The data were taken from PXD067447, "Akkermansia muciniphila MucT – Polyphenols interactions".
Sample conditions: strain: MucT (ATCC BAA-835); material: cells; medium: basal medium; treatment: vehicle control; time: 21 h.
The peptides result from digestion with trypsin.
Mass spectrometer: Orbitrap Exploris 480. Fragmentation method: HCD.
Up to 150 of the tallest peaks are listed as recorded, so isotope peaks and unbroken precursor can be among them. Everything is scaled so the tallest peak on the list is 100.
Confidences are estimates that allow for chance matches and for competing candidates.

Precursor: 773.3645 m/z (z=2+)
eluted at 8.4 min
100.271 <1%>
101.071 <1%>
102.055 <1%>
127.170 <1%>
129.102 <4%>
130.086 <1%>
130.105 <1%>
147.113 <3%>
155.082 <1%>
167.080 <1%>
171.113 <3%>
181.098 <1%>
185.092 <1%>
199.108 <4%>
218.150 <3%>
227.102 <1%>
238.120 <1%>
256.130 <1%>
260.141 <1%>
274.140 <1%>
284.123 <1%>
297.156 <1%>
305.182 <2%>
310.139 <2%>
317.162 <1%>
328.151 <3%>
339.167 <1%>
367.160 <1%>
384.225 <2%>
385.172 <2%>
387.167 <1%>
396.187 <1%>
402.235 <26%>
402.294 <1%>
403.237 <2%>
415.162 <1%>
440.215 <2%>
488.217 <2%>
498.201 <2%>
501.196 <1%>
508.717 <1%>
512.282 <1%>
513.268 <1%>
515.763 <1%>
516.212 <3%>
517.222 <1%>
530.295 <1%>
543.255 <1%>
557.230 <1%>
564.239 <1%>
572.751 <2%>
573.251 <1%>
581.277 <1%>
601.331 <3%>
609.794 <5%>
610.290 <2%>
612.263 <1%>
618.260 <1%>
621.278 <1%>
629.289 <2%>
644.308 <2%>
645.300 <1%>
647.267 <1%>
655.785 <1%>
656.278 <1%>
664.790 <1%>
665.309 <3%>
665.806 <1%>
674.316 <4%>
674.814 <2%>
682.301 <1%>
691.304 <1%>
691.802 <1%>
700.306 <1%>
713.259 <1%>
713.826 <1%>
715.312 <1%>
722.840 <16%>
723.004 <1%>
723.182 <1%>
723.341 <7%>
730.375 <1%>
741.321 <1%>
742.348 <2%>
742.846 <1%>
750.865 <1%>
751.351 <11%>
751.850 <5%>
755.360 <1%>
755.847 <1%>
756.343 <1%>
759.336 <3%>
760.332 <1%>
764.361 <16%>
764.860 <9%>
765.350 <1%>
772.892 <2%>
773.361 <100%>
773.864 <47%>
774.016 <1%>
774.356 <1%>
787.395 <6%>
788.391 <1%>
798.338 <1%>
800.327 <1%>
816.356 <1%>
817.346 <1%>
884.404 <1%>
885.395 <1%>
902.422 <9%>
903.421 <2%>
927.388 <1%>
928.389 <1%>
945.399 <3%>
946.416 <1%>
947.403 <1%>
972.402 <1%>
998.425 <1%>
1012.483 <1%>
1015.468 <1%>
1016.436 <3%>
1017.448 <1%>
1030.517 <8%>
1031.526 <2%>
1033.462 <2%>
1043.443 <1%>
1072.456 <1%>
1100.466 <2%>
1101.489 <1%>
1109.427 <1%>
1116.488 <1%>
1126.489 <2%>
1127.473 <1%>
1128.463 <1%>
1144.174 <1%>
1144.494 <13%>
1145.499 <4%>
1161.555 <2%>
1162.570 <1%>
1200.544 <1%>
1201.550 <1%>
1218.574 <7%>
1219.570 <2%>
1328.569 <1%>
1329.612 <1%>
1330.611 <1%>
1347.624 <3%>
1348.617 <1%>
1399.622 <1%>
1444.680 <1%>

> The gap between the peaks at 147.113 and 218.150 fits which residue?
Measured gap 71.037 versus residue mass 71.037: a match to alanine (A).

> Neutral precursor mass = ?
(m/z − 1.00728) × 2 = 1544.714 Da.

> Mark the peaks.
101.071 → imm. Q
102.055 → imm. E
129.102 → y1-H2O
130.086 → y1-NH3
130.105 → y1-H2O isotope
147.113 → y1
167.080 → PS-H2O internal
171.113 → a2
181.098 → b2-H2O
185.092 → PS internal
199.108 → b2
218.150 → y2
227.102 → PE internal
238.120 → PSA-H2O internal
256.130 → PSA internal
260.141 → MK internal
284.123 → PEG internal
297.156 → AQP internal
305.182 → y3
310.139 → b3-H2O
317.162 → GMK internal
328.151 → b3
367.160 → b4-H2O
384.225 → y4-H2O
385.172 → b4
402.235 → y4
403.237 → y4 isotope
415.162 → PEGM internal
488.217 → a5
498.201 → b5-H2O
508.717 → b10 2+
512.282 → y5-H2O
513.268 → y5-NH3
515.763 → y10 2+
516.212 → b5
530.295 → y5
564.239 → b11-NH3 2+
572.751 → b11 2+
573.251 → b11 2+ isotope
581.277 → y11 2+
601.331 → y6
609.794 → y12 2+
610.290 → y12 2+ isotope
621.278 → b12 2+
644.308 → b6
655.785 → b13-H2O 2+
656.278 → b13-NH3 2+
664.790 → b13 2+
665.309 → y13-H2O 2+
665.806 → y13-H2O 2+ isotope
674.316 → y13 2+
674.814 → y13 2+ isotope
691.304 → b14-H2O 2+
691.802 → b14-H2O 2+ isotope
700.306 → b14 2+
722.840 → y14 2+
723.341 → y14 2+ isotope
730.375 → y7
741.321 → b7-H2O
759.336 → b7
764.361 → precursor-H2O 2+
764.860 → precursor-H2O 2+ isotope
773.361 → precursor 2+
773.864 → precursor 2+ isotope
787.395 → y8
798.338 → b8-H2O
816.356 → b8
884.404 → y9-H2O
885.395 → y9-NH3
902.422 → y9
903.421 → y9 isotope
927.388 → b9-H2O
928.389 → b9-H2O isotope
945.399 → b9
998.425 → b10-H2O
1016.436 → b10
1017.448 → b10 isotope
1030.517 → y10
1031.526 → y10 isotope
1126.489 → b11-H2O
1127.473 → b11-NH3
1144.494 → b11
1145.499 → b11 isotope
1161.555 → y11
1218.574 → y12
1219.570 → y12 isotope
1328.569 → b13
1329.612 → y13-H2O
1330.611 → y13-H2O isotope
1347.624 → y13
1348.617 → y13 isotope
1399.622 → b14
1444.680 → y14

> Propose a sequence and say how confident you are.
1. TPEGMKDGEAQPSAK, 99%

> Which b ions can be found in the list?
b2, b3, b4, b5, b6, b7, b8, b9, b10, b11, b12, b13 and b14.